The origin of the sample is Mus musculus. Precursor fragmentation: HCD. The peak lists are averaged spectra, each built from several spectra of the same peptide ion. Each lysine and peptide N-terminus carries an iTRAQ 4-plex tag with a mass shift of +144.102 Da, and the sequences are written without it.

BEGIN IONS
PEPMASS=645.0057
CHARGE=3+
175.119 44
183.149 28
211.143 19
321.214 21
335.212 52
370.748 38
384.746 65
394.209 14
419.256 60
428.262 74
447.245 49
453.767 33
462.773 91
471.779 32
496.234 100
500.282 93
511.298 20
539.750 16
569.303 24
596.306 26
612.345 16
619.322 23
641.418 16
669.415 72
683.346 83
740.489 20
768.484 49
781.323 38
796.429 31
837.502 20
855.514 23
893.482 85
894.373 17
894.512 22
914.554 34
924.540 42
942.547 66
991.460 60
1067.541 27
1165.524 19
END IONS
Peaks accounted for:
- 175.12: y1
- 500.28: y4
- 781.32: y6
- 991.46: y8
- 496.23: y8^2
- 539.75: y9^2
- 1165.52: y10
- 669.42: b5
- 335.21: b5^2
- 768.48: b6
- 384.75: b6^2
- 855.51: b7
- 428.26: b7^2
- 942.55: b8
- 471.78: b8^2
- 569.30: y5-H3PO4
- 683.35: y6-H3PO4
- 796.43: y7-H3PO4
- 893.48: y8-H3PO4
- 447.25: y8-H3PO4^2
- 1067.54: y10-H3PO4
- 837.50: b7-H2O
- 419.26: b7-H2O^2
- 924.54: b8-H2O
- 462.77: b8-H2O^2
- 511.30: b9-H2O^2
- 641.42: a5
- 740.49: a6
- 914.55: a8
- 612.35: precursor-H3PO4^3
- 183.15: internal IP-CO
- 211.14: internal IP
Peptide call: RIPSAVSSPLNS[+79.9663]PLDR 0.99
Modifications: phosphorylation on S12
Explained intensity: 88%
Bonds covered: 7 of 15
Protein match: Nuclear pore complex protein Nup153 (Nup153, E9Q3G8)
Residues whose order the peaks leave open: R1-A5, P9-L10, N11-S12, P13-D15